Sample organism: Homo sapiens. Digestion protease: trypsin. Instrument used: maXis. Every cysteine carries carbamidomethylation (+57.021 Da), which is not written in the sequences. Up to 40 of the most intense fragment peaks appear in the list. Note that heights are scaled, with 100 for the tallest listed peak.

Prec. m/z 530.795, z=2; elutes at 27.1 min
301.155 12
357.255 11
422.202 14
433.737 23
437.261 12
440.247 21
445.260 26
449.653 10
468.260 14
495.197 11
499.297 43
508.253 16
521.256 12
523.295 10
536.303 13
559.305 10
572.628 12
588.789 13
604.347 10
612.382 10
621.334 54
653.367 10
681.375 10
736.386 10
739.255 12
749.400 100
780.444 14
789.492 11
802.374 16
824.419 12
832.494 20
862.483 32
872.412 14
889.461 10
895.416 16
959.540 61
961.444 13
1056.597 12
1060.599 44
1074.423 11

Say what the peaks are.
m/z 508.25: y4
m/z 621.33: y5 +L
m/z 749.40: y6 +Q
m/z 862.48: y7 +L
m/z 959.54: y8 +P
m/z 440.25: b4
m/z 536.30: b5-17

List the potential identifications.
{"TPLQLFEGR": "very high"}

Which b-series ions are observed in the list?
b4.

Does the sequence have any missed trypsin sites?
Missed sites: 0.